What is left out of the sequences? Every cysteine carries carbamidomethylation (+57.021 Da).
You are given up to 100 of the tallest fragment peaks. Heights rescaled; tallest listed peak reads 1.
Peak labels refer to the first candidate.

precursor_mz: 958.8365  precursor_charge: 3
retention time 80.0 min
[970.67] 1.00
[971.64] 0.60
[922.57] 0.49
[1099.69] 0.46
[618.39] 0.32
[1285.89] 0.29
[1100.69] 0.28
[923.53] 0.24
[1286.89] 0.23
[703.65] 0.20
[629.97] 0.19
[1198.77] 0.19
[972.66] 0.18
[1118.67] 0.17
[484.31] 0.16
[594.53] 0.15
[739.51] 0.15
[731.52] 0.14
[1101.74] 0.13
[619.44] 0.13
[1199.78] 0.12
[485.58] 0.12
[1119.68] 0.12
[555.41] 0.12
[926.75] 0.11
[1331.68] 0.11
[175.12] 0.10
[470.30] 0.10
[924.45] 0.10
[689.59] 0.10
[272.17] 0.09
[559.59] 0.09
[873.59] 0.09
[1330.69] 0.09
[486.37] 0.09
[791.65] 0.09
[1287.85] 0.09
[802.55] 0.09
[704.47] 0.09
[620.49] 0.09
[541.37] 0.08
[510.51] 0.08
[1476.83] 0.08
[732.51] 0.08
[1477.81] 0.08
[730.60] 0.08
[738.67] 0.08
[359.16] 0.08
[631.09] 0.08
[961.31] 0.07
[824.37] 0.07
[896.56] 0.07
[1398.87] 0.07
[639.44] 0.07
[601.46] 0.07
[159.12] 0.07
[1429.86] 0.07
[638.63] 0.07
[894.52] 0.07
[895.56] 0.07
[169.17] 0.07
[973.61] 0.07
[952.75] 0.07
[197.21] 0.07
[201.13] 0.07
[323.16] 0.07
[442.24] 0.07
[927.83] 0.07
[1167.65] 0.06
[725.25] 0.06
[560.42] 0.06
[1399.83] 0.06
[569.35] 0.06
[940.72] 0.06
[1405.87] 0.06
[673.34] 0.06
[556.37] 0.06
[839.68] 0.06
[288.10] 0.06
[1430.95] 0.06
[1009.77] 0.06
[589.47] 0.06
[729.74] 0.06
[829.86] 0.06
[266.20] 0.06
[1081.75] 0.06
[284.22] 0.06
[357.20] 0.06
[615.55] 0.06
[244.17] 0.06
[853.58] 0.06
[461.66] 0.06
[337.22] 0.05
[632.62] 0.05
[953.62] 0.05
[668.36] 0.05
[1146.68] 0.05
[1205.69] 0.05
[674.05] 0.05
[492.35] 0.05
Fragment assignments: 175.12 (y1); 197.21 (y3++); 618.39 (y5); 731.52 (y6); 802.55 (y7); 873.59 (y8); 970.67 (y9); 1099.69 (y10); 1198.77 (y11); 1285.89 (y12); 1398.87 (y13); 1331.68 (y26++); 284.22 (b3); 492.35 (b5); 922.57 (b9); 510.51 (b10++); 1118.67 (b11); 1205.69 (b12); 1405.87 (b14); 703.65 (b14++); 1476.83 (b15); 601.46 (y5-NH3); 1081.75 (y10-H2O); 894.52 (a9); 791.65 (b8 or y15-NH3++); 619.44 (y5 isotope); 732.51 (y6 isotope); 923.53 (b9 isotope); 971.64 (y9 isotope); 1119.68 (b11 isotope); 1199.78 (y11 isotope); 1286.89 (y12 isotope); 1399.83 (y13 isotope); 1477.81 (b15 isotope)
Possible sequences:
1) LVAHAQNGMPVSAEAISVEPAALPQFAR - almost certain
Chemical formula: C127H204N36O38S | Precursor error: +0.7 ppm | Matched intensity: 53% | Bond coverage: 19 of 27

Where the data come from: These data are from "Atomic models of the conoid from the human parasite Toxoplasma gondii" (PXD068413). The sample under study is from Toxoplasma gondii. Proteolysis was carried out with trypsin. The measurements were made on Orbitrap Eclipse. Fragment m/z values are accurate only to about 0.5.